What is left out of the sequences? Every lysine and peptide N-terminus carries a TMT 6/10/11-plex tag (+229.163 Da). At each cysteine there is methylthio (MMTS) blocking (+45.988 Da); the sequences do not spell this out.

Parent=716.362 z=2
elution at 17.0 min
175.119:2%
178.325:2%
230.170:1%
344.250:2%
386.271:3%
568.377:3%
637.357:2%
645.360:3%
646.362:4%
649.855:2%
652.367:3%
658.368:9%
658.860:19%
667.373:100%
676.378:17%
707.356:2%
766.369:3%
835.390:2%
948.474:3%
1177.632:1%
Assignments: 175.12 y1; 230.17 cleaved tag; 386.27 b1; 568.38 b3-H3PO4; 667.37 parent-H3PO4(2+); 707.36 parent-H2O(2+); 766.37 y8; 835.39 y9-H3PO4; 948.47 y10-H3PO4
Peptide candidates:
  RLS[+79.9663]ASSTGSTR (0.85)
  anything else (0.15)
Formula: C51[13C]4H100N18[15N]O23P
Intensity explained: 65%
Bonds covered: 3 of 10
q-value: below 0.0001
Precursor neutral mass: 1430.709 Da
Order not fixed by the main ion series: L2-S3, A4-T10

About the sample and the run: The sample originates from Mus musculus. Conditions of this sample: strain: C57BL/6J; material: quadriceps muscle; extract: TiO2 phosphopeptide enrichment (acetyl-lysine flow-through); sex: male; mixed groups: young, aged, aged + Corylin, pooled reference. Cleaved with trypsin. What were the spectra measured on? Orbitrap Fusion Lumos.